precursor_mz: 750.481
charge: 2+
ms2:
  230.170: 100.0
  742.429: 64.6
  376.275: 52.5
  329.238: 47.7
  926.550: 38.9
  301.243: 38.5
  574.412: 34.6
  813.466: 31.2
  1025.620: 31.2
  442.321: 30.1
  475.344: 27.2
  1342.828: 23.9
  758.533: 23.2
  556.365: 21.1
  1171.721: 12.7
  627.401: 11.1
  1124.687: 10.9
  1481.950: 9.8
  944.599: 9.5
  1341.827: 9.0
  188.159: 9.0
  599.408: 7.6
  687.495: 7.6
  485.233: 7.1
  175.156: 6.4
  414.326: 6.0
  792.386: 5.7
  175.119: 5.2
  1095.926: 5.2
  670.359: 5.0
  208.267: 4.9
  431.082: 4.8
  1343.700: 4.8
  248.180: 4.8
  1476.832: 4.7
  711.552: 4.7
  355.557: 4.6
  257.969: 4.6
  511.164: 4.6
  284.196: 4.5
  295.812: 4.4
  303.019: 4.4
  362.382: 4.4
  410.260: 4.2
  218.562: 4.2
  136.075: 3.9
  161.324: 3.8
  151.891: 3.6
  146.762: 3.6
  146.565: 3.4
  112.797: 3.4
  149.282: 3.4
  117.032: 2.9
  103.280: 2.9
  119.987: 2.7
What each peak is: 230.170 is cleaved tag | 284.196 is int(AIV) | 301.243 is a1 | 329.238 is b1 | 376.275 is y1 | 414.326 is a2 | 442.321 is b2 | 475.344 is y2 | 556.365 is b3 | 574.412 is y3 | 599.408 is a4 | 627.401 is b4 | 687.495 is y4 | 742.429 is b5 | 758.533 is y5 | 813.466 is b6 | 926.550 is b7 | 944.599 is y7 | 1025.620 is b8 | 1124.687 is b9 | 1171.721 is y9
Best candidate: (tmt)-VLNADAIVVK(tmt)
How sure: 99%
Molecular formula: C63[13C]8H124N14[15N]2O18; Backbone bonds with an ion: 9 of 9; From protein: Staphylococcal nuclease domain-containing protein 1 (Snd1, Q78PY7); Position in protein: 350-359; Measured neutral mass: 1498.947 Da; Peptide ends: one end was not made by the enzyme; Order taken from the database: none

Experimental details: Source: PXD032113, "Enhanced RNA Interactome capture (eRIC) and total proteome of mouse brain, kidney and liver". organism=Mus musculus. Ex vivo enhanced RNA interactome capture (eRIC) was used to define the RNA-bound proteomes of mouse brain, kidney and liver, comparing UV-crosslinked organ cryosections with non-crosslinked controls and with the total proteome input. Sample details: strain: C57BL/6J; genotype: wild type. Digestion of the proteins employed trypsin. Measurements were performed with Orbitrap Fusion Lumos as the instrument.